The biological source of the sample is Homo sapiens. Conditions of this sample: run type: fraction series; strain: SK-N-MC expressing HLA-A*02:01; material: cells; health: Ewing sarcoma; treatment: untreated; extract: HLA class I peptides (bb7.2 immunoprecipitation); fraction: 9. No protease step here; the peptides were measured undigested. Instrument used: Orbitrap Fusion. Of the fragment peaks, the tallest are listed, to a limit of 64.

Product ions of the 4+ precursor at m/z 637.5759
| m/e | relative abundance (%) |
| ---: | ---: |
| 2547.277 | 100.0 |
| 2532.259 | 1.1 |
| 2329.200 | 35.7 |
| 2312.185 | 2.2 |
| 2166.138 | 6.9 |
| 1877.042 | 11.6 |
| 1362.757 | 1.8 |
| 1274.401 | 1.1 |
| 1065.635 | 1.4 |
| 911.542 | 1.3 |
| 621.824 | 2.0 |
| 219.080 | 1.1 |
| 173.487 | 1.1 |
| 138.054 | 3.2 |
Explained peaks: y9 at 1065.635; y12 +PAE at 1362.757; y17 at 1877.042; y20 +SSD at 2166.138; y21 +Y at 2329.200; b2 +AM(+15.99) at 219.080; y8-17 at 911.542; y21-17 at 2312.185; precursor at 2547.277
Interpretation: AM(+15.99)YSSDTRGSLPAEHGVLSRQLR [60%]; else other [40%]
Measured neutral mass: 2546.274 Da